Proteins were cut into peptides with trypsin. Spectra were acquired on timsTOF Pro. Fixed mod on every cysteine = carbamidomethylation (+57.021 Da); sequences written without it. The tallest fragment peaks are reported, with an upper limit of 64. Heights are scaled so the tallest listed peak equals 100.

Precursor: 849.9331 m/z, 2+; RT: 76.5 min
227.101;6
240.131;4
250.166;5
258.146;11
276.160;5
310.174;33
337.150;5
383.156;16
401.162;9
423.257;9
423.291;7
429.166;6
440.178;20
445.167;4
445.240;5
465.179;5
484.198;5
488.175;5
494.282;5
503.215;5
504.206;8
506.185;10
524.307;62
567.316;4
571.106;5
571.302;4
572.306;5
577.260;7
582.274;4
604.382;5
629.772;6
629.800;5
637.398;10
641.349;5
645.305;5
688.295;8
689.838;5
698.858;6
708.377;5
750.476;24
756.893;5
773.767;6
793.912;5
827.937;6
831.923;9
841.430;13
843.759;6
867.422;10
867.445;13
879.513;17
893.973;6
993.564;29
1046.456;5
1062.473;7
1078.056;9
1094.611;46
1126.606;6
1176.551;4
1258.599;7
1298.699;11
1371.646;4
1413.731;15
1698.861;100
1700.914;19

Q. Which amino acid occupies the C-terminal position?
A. The residue is lysine (K).

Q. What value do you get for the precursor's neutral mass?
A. Neutral mass: 1697.852 Da; formula: (m/z − 1.00728) × 2.

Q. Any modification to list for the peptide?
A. Modifications to report: none.

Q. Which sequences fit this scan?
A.
  EGVDGFTNEIITLYK 99%

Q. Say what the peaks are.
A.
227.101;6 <unassigned>
240.131;4 <unassigned>
250.166;5 <unassigned>
258.146;11 <a3>
276.160;5 <unassigned>
310.174;33 <y2>
337.150;5 <unassigned>
383.156;16 <b4-H2O>
401.162;9 <b4>
423.257;9 <y3>
423.291;7 <unassigned>
429.166;6 <unassigned>
440.178;20 <b5-H2O>
445.167;4 <unassigned>
445.240;5 <unassigned>
465.179;5 <unassigned>
484.198;5 <unassigned>
488.175;5 <unassigned>
494.282;5 <unassigned>
503.215;5 <unassigned>
504.206;8 <unassigned>
506.185;10 <unassigned>
524.307;62 <y4>
567.316;4 <unassigned>
571.106;5 <unassigned>
571.302;4 <unassigned>
572.306;5 <unassigned>
577.260;7 <unassigned>
582.274;4 <unassigned>
604.382;5 <unassigned>
629.772;6 <unassigned>
629.800;5 <unassigned>
637.398;10 <y5>
641.349;5 <y11-NH3^2>
645.305;5 <unassigned>
688.295;8 <b7-H2O>
689.838;5 <unassigned>
698.858;6 <y12-NH3^2>
708.377;5 <unassigned>
750.476;24 <y6>
756.893;5 <y13^2>
773.767;6 <unassigned>
793.912;5 <unassigned>
827.937;6 <unassigned>
831.923;9 <unassigned>
841.430;13 <precursor-NH3^2>
843.759;6 <unassigned>
867.422;10 <unassigned>
867.445;13 <unassigned>
879.513;17 <y7>
893.973;6 <unassigned>
993.564;29 <y8>
1046.456;5 <unassigned>
1062.473;7 <b10>
1078.056;9 <unassigned>
1094.611;46 <y9>
1126.606;6 <unassigned>
1176.551;4 <unassigned>
1258.599;7 <b12-H2O>
1298.699;11 <y11>
1371.646;4 <unassigned>
1413.731;15 <y12>
1698.861;100 <precursor>
1700.914;19 <unassigned>